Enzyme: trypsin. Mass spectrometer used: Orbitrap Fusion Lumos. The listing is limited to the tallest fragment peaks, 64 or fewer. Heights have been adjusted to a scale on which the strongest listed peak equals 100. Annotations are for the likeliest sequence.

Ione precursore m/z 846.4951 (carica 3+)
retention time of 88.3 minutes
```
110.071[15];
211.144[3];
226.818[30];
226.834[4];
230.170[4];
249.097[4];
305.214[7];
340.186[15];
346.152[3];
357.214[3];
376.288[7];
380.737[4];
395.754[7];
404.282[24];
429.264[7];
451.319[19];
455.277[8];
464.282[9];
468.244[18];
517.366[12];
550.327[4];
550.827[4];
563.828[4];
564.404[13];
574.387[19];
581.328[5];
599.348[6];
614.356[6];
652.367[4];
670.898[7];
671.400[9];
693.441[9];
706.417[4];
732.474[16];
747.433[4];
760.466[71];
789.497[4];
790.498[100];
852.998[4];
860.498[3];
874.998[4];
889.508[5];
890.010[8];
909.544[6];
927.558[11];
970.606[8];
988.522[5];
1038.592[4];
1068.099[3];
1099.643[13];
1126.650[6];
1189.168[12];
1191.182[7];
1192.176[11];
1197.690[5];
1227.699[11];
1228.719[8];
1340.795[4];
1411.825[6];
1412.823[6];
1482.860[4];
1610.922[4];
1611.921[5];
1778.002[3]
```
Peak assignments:
790.498  y4
760.466  b4
404.282  b1
451.319  y1
574.387  b3
468.244  int PLEQ
732.474  a4
340.186  int PLE
110.071  immonium H
564.404  y2
1099.643  b7
517.366  b2
927.558  y5
1227.699  b8
693.441  y3
464.282  y5^2
970.606  b6
455.277  y5-H2O^2
890.010  y13^2 M+1
376.288  a1
305.214  intact tag
395.754  y4^2
1412.823  b10 M+1
1411.825  b10
599.348  y8^2
909.544  y5-H2O
1126.650  y7
889.508  y13^2
1611.921  b12 M+1
1197.690  y8
581.328  int PLEQL
1610.922  b12
652.367  int PLEQLA
1482.860  b11
1038.592  y6-NH3
563.828  y7^2
1340.795  b9
1778.002  y13
211.144  int PL
Leading candidate: (+304.21)-VLGWPLEQLAAQHPELK(+304.21) (99%)
Modifications: a TMTpro tag on the N-terminus and a TMTpro tag on K17 | Formula: C106[13C]14H191N25[15N]4O30 | Precursor error: -1.1 ppm | Neutral mass: 2536.463 Da | Order not fixed by the main ion series: P5-L6